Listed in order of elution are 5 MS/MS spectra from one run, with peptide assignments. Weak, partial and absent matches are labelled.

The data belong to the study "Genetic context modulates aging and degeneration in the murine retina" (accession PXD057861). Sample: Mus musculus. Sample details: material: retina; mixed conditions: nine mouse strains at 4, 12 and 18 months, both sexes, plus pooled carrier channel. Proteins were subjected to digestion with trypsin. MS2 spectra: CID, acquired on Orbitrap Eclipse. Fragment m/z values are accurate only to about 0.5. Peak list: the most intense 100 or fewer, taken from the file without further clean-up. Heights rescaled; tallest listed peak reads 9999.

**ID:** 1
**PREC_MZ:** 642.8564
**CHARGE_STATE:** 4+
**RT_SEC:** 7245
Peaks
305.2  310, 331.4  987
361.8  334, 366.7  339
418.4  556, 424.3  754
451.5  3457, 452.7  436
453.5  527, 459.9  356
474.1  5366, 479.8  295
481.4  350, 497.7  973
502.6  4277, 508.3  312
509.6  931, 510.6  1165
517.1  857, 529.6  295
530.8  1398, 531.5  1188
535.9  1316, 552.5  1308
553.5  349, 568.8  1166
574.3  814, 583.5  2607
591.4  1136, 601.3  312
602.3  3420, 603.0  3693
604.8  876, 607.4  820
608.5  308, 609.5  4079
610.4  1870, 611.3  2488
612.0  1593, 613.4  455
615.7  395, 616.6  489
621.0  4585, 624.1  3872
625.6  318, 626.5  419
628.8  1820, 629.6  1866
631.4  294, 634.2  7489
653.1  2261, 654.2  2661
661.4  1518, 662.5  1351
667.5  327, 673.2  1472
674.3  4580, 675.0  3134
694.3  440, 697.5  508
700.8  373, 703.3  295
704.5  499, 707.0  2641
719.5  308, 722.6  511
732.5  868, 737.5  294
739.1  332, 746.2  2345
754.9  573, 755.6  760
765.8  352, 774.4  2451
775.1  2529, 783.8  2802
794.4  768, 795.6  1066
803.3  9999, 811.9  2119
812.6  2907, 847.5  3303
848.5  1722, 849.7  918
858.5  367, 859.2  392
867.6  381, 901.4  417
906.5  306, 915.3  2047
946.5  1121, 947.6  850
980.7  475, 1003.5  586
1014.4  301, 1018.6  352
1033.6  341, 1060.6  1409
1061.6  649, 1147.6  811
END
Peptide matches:
- [+304.2071]-IGWADVGGWTGQGGSILGTK[+304.2071] | 0.99
Formula: C104[13C]14H184N26[15N]4O33
Monoisotopic mass: 2567.3993 Da
Error: -1.1 ppm
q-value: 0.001
Taxon: Mus musculus
Measured neutral mass: 2567.396 Da
Ions assigned: 451.5 -> y1+ | 552.5 -> y2+ | 609.5 -> y3+ | 722.6 -> y4+ | 611.3 -> y10++ | 783.8 -> y13++ | 811.9 -> y14++ | 418.4 -> b1+ | 661.4 -> b3+ | 732.5 -> b4+ | 847.5 -> b5+ | 946.5 -> b6+ | 1060.6 -> b8+ | 624.1 -> b9++ | 674.3 -> b10++ | 795.6 -> b13++ | 591.4 -> y3-H2O+ | 553.5 -> y2+ M+1 | 610.4 -> y3+ M+1 | 848.5 -> b5+ M+1 | 947.6 -> b6+ M+1 | 1061.6 -> b8+ M+1

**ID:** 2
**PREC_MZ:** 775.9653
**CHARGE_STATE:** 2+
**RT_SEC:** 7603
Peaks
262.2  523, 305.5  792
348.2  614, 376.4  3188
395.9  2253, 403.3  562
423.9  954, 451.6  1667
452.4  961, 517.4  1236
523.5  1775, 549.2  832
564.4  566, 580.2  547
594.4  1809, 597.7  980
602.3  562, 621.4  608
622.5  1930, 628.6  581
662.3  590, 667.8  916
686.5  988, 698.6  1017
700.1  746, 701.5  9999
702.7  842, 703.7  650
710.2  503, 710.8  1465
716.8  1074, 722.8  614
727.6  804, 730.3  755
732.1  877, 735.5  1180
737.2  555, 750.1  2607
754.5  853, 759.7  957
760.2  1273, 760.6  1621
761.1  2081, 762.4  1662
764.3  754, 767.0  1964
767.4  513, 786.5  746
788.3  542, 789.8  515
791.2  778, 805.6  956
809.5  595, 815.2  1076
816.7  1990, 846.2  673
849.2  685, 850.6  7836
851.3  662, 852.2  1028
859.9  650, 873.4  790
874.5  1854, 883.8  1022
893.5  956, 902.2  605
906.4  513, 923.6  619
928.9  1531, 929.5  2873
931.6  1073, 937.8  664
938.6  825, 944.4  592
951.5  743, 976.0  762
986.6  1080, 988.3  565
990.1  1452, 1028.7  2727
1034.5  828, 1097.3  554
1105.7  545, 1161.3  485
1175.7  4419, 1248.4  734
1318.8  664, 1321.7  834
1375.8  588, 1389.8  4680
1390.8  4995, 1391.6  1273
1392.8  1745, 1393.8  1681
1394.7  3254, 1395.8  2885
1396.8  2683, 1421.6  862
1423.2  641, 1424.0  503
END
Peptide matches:
- [+304.2071]-AFVIDLAALASR | 0.99
Formula: C65[13C]7H120N16[15N]2O19
Monoisotopic mass: 1549.9153 Da
Error: +0.5 ppm
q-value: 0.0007
Taxon: Mus musculus
Measured neutral mass: 1549.916 Da
Ions assigned: 262.2 -> y2+ | 517.4 -> y5+ | 701.5 -> y7+ | 816.7 -> y8+ | 929.5 -> y9+ | 1028.7 -> y10+ | 1175.7 -> y11+ | 376.4 -> b1+ | 523.5 -> b2+ | 622.5 -> b3+ | 735.5 -> b4+ | 850.6 -> b5+ | 1034.5 -> b7+ | 1105.7 -> b8+ | 348.2 -> a1+ | 594.4 -> a3+ | 767.0 -> precursor-H2O++

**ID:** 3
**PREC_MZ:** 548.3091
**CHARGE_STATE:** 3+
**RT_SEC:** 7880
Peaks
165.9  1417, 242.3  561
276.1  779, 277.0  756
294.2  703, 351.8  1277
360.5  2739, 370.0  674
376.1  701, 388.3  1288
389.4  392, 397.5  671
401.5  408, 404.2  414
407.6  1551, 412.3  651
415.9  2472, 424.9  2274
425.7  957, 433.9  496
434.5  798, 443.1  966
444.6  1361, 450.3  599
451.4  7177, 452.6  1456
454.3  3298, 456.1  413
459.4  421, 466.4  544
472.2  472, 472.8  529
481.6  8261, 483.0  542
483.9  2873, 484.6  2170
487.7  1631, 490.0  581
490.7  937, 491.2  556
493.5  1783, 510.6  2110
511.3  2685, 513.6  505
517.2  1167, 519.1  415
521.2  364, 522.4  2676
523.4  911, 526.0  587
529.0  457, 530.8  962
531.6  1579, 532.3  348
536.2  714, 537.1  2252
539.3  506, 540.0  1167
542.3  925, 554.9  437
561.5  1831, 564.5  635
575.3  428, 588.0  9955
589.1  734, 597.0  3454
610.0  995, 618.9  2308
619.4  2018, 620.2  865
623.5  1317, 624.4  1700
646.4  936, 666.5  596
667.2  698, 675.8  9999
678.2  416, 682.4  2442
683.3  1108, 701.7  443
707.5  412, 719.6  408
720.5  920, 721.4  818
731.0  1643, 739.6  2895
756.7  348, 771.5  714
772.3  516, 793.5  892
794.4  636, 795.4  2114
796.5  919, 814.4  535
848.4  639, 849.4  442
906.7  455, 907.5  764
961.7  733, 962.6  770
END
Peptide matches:
- [+304.2071]-VTNTQIFQLQF | 0.90
Formula: C70[13C]7H120N16[15N]2O21
Monoisotopic mass: 1641.9051 Da
Error: +0.2 ppm
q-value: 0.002
Taxon: Mus musculus
Measured neutral mass: 1641.905 Da
Ions assigned: 165.9 -> y1+ | 294.2 -> y2+ | 682.4 -> y5+ | 795.4 -> y6+ | 404.2 -> b1+ | 619.4 -> b3+ | 720.5 -> b4+ | 848.4 -> b5+ | 424.9 -> b5++ | 961.7 -> b6+ | 481.6 -> b6++ | 618.9 -> b8++ | 675.8 -> b9++ | 739.6 -> b10++ | 517.2 -> y4-H2O+ | 415.9 -> b5-H2O++ | 610.0 -> b8-H2O++ | 542.3 -> precursor-H2O+++ | 683.3 -> y5+ M+1 | 796.5 -> y6+ M+1 | 849.4 -> b5+ M+1

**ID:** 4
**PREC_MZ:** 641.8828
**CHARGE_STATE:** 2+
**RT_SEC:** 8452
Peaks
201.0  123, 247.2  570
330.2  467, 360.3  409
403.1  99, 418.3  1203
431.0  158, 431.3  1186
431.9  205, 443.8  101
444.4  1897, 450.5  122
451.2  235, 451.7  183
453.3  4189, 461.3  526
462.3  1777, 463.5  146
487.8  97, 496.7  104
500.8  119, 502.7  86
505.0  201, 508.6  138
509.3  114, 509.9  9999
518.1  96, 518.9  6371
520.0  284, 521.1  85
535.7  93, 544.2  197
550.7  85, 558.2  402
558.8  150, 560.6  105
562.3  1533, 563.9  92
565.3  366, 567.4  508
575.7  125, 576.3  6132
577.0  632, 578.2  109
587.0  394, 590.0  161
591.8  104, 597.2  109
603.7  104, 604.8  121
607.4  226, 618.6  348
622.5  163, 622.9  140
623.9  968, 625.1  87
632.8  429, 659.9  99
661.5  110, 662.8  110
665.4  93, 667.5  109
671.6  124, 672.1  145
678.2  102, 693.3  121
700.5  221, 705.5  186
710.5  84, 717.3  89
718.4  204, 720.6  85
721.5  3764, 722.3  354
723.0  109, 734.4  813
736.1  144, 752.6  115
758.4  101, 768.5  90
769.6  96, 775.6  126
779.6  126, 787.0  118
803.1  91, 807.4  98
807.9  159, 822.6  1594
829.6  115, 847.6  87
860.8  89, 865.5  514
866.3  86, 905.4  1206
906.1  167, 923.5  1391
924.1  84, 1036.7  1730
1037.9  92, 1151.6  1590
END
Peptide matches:
- [+304.2071]-IFGVTTLDI | 0.99
Formula: C54[13C]7H100N10[15N]2O17
Monoisotopic mass: 1281.7505 Da
Error: +0.4 ppm
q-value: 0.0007
Taxon: Mus musculus
Measured neutral mass: 1281.751 Da
Ions assigned: 247.2 -> y2+ | 360.3 -> y3+ | 461.3 -> y4+ | 562.3 -> y5+ | 718.4 -> y7+ | 865.5 -> y8+ | 418.3 -> b1+ | 565.3 -> b2+ | 721.5 -> b4+ | 822.6 -> b5+ | 923.5 -> b6+ | 1036.7 -> b7+ | 1151.6 -> b8+ | 700.5 -> y7-H2O+ | 905.4 -> b6-H2O+ | 722.3 -> b4+ M+1 | 866.3 -> y8+ M+1 | 1037.9 -> b7+ M+1

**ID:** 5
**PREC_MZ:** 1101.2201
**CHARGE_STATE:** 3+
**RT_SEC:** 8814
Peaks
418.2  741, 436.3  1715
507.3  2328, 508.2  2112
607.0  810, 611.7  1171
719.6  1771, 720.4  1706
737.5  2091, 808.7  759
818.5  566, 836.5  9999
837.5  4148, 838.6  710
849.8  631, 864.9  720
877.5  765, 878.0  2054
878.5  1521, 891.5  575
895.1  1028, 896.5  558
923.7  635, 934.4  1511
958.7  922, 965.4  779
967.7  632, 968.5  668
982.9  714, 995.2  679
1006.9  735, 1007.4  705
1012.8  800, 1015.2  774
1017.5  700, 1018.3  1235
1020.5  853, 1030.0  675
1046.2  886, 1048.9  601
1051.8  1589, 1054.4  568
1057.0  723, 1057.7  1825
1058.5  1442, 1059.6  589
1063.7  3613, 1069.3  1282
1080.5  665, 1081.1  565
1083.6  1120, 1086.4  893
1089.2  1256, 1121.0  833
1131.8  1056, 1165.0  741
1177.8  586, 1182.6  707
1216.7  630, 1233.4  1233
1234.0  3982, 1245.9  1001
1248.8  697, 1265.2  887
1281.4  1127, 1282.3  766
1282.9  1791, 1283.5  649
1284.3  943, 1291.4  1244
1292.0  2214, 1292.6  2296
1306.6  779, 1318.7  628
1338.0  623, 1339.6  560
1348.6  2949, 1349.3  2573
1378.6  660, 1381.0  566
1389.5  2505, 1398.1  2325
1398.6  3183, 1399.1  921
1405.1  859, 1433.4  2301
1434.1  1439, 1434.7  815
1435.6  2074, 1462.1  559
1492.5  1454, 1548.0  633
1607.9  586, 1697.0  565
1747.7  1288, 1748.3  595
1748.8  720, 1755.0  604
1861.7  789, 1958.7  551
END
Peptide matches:
- [+304.2071]-ITAFVPN[+0.9840]DGC[+57.0215]LNFIEENDEVLVAGFGR | 0.50
- [+304.2071]-ITAFVPNDGC[+57.0215]LN[+0.9840]FIEENDEVLVAGFGR | 0.35
- other | 0.15
The peaks do not settle the modification site.
Taxon: Mus musculus
Measured neutral mass: 3300.638 Da
Ions assigned (top candidate): 436.3 -> y4+ | 507.3 -> y5+ | 719.6 -> y7+ | 1434.7 -> y13+ | 1548.0 -> y14+ | 1234.0 -> y22++ | 737.5 -> b4+ | 836.5 -> b5+ | 1607.9 -> b12+ | 1755.0 -> b13+ | 878.0 -> b13++ | 934.4 -> b14++ | 1063.7 -> b16++ | 1121.0 -> b17++ | 1292.0 -> b20++ | 1398.6 -> b22++ | 1339.6 -> b21-H2O++ | 1389.5 -> b22-H2O++ | 1020.5 -> a7+ | 1282.9 -> y23++ or b20-H2O++ | 837.5 -> b5+ M+1